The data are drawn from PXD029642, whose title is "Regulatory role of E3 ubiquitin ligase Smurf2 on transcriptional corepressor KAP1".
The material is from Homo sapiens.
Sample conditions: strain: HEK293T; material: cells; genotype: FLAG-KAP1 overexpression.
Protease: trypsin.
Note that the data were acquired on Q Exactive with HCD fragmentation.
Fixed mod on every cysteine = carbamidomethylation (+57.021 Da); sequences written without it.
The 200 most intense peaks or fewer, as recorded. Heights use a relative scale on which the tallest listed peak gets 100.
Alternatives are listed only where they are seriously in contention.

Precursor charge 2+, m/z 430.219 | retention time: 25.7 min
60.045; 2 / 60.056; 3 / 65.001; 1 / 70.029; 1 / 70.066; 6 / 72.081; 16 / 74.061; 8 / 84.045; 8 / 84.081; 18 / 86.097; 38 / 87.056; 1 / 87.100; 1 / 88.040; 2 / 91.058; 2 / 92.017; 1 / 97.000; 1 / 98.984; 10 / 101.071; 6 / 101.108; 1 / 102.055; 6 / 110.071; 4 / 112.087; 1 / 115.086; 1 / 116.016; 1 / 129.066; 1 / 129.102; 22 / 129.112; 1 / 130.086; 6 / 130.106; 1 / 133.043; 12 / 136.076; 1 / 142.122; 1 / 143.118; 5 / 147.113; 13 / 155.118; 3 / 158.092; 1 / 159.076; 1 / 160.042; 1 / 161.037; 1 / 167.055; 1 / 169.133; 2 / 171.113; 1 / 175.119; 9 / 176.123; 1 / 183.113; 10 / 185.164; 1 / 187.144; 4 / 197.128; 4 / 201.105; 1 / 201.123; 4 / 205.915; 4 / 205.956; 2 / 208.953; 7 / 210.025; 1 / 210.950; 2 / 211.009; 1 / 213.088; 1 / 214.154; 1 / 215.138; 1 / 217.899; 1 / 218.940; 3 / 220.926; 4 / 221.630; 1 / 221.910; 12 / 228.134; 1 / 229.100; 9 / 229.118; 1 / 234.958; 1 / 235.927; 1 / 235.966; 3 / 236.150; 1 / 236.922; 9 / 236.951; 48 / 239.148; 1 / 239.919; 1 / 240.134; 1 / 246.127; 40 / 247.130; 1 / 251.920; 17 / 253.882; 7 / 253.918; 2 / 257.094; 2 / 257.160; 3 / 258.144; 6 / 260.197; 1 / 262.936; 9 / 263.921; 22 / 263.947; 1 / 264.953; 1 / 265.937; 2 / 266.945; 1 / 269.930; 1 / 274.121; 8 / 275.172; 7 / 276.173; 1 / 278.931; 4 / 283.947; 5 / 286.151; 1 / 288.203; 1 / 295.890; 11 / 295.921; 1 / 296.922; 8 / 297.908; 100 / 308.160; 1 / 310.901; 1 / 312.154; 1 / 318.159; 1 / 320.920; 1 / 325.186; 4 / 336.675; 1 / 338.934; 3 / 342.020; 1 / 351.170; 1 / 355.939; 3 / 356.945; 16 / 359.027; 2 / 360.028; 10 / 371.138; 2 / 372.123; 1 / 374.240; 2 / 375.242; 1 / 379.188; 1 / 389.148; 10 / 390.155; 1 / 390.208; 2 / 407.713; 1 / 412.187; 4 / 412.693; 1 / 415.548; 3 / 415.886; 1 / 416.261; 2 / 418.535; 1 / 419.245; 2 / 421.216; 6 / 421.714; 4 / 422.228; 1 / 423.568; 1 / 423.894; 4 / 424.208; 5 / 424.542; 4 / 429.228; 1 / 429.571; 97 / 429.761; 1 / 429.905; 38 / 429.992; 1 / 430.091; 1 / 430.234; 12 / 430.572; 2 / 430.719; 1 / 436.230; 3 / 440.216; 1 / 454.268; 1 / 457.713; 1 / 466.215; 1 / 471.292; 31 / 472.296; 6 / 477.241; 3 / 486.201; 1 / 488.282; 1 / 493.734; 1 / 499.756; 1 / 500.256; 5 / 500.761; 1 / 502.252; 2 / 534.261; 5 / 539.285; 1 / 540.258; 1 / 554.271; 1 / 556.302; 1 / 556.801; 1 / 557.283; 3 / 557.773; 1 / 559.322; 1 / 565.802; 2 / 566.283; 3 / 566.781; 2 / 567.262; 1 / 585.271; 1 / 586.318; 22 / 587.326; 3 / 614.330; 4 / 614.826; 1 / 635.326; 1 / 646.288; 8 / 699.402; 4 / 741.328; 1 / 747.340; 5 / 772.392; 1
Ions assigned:
ion	m/z
y1	147.113
y2	275.172
y3	374.240
y4	471.292
y4^2+	236.150
y5	586.318
y6	699.402
b2	274.121
b3	389.148
b4	486.201
b5	585.271
y1-H2O	129.102
y1-NH3	130.086
y2-H2O	257.160
y2-NH3	258.144
y4-NH3	454.268
b3-H2O	371.138
b5-H2O	567.262
a1	133.043
a2	246.127
precursor-H2O^2+	421.216
internal DPV	312.154
internal PVQ	325.186
internal DPVQ	440.216
imm. P	70.066
imm. V	72.081
imm. Q-NH3	84.045
imm. K-NH3	84.081
imm. L/I	86.097
imm. D	88.040
imm. Q	101.071
imm. K	101.108
imm. L/I M+1	87.100
y1-H2O M+1	130.106
a2 M+1	247.130
y2 M+1	276.173
y3 M+1	375.242
b3 M+1	390.155
precursor-H2O^2+ M+1	421.714
y4 M+1	472.296
y5 M+1	587.326
First choice: CLDPVQK (near certain, 99%)
PTMs: only the fixed ones; Formula: C36H62N10O12S; Calculated monoisotopic mass: 858.4269 Da; Cleavages seen: 6 of 6; Residues whose order the peaks leave open: none